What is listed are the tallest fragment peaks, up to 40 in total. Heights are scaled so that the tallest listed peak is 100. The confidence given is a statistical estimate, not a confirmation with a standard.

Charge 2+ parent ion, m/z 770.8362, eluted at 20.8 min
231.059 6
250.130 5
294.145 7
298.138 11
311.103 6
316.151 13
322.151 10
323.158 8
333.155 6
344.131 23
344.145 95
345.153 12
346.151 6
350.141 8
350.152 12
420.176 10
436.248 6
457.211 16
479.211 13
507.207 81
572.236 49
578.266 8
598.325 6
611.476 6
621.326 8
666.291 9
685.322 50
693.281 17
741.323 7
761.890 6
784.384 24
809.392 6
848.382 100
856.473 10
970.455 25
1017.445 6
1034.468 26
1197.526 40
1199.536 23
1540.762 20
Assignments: 231.059: b2, 294.145: y2, 311.103: internal-YM[+15.9949], 316.151: a3, 344.145: b3, 350.152: internal-YW, 457.211: y3, 479.211: a4, 507.207: b4, 572.236: y4, 621.326: y5-CH4SO, 685.322: y5, 693.281: b5, 784.384: y6-CH4SO, 848.382: y6, 1017.445: y7-NH3, 1034.468: y7, 1197.526: y8
Best match: DDIYWYLDYM[+15.9949]K
How sure: 99%
Modified residues: oxidation on M10 | Calculated monoisotopic mass: 1539.6592 Da | Precursor mass error: -0.9 ppm | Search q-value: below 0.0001 | From protein: Meiotic sister chromatid recombination protein 1 (MSC1, Q03104) | Residues: 282-292 | Species: Saccharomyces cerevisiae | Residues the ladder does not order: M10-K11

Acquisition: Organism of origin: Saccharomyces cerevisiae. Sample details: strain: BY4741; material: isolated vacuoles; genotype: vps35 deletion; time: stationary phase. Peptides were produced with trypsin as the protease. The instrument in this experiment was timsTOF Pro.